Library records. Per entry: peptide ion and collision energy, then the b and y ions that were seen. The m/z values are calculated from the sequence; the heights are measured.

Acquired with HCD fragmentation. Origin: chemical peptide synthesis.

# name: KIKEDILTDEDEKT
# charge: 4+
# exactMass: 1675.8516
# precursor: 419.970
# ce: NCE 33
#M/Z Abund Ion
120.066 92 y1+
242.186 24 b2+
246.619 12 y4++
248.160 97 y2+
250.166 5 b4++
307.679 37 b5++
364.221 92 b6++
370.281 6 b3+
377.203 66 y3+
420.763 38 b7++
471.287 7 b8++
492.230 87 y4+
528.800 39 b9++
614.351 47 b5+
621.273 14 y5+
727.435 100 b6+
736.300 4 y6+
840.519 13 b7+
941.567 2 b8+
1056.594 3 b9+

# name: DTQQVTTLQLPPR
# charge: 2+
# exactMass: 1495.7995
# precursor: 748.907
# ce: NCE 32
#M/Z Abund Ion
175.119 16 y1+
217.082 4 b2+
272.172 6 y2+
345.140 8 b3+
369.224 95 y3+
473.199 23 b4+
482.309 16 y4+
572.267 15 b5+
610.367 19 y5+
723.451 15 y6+
824.499 25 y7+
887.447 2 b8+
925.547 100 y8+
1024.615 45 y9+
1152.674 31 y10+

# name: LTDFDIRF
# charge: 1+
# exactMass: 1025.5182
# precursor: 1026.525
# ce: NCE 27
#M/Z Abund Ion
322.187 6 y2+
330.166 2 b3+
435.271 100 y3+
550.298 3 y4+
592.261 10 b5+
697.367 42 y5+
705.345 3 b6+
812.394 2 y6+
861.446 10 b7+

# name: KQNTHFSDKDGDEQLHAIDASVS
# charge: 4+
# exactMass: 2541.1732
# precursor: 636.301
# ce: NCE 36
#M/Z Abund Ion
106.050 95 y1+
205.118 13 y2+
257.161 5 b2+
305.159 5 b5++
378.693 6 b6++
422.209 6 b7++
472.251 7 b4+
479.723 9 b8++
543.770 22 b9++
601.283 24 b10++
609.310 31 b5+
627.622 60 b16+++
645.297 9 y18+++
651.301 71 b17+++
687.308 15 b12++
688.996 17 b18+++
727.338 100 b19+++
751.017 18 b20+++
756.379 11 b6+
805.367 7 y22+++
815.858 15 b14++
872.400 30 b15++
940.930 12 b16++
958.438 9 b8+
976.448 15 b17++

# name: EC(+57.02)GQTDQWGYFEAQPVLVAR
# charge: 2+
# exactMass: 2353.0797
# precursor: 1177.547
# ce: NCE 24
#M/Z Abund Ion
175.119 10 y1+
246.156 33 y2+
290.081 3 b2+
345.224 23 y3+
347.102 1 b3+
458.309 22 y4+
475.161 7 b4+
557.377 2 y5+
576.208 5 b5+
654.430 100 y6+
675.364 1 y12++
691.235 7 b6+
782.488 27 y7+
819.294 11 b7+
832.433 1 y14++
853.525 26 y8+
940.471 1 y16++
982.568 24 y9+
1005.373 20 b8+
1033.010 6 y18++
1062.395 6 b9+
1113.026 1 y19++
1129.636 42 y10+
1225.458 10 b10+
1292.700 14 y11+
1349.721 63 y12+
1372.526 5 b11+
1501.569 4 b12+
1535.801 23 y13+
1572.606 5 b13+
1663.859 8 y14+
1700.665 10 b14+
1778.886 6 y15+
1879.934 5 y16+
1896.786 2 b16+

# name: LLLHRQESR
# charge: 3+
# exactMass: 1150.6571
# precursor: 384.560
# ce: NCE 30
#M/Z Abund Ion
175.119 5 y1+
227.175 7 b2+
262.151 21 y2+
338.180 7 y5++
391.194 1 y3+
406.710 38 y6++
463.252 100 y7++
519.252 6 y4+
519.794 64 y8++
675.353 1 y5+
812.412 1 y6+

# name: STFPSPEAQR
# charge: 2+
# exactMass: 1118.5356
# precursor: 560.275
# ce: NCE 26
#M/Z Abund Ion
175.119 1 y1+
189.087 6 b2+
300.659 7 y5++
303.178 1 y2+
336.155 3 b3+
344.175 3 y6++
374.215 2 y3+
392.701 55 y7++
433.208 1 b4+
466.235 48 y8++
503.257 1 y4+
520.240 1 b5+
600.310 20 y5+
687.342 12 y6+
784.395 100 y7+
931.463 8 y8+

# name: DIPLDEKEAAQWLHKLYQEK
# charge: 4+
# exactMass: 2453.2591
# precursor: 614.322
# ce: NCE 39
#M/Z Abund Ion
147.113 83 y1+
229.118 89 b2+
276.155 30 y2+
326.171 100 b3+
404.214 22 y3+
404.732 9 y6++
473.261 55 y7++
529.803 14 y8++
567.277 48 y4+
591.321 16 y14+++
622.843 17 y9++
634.335 17 y15+++
672.678 28 y16+++
680.361 66 y5+
686.872 9 y10++
710.372 39 y17+++
722.391 25 y11++
742.723 48 y18+++
757.909 44 y12++
808.456 61 y6+
822.431 42 y13++
886.478 31 y14++
945.515 67 y7+
950.999 10 y15++
1008.513 34 y16++
1058.599 22 y8+
1065.055 9 y17++
1244.679 16 y9+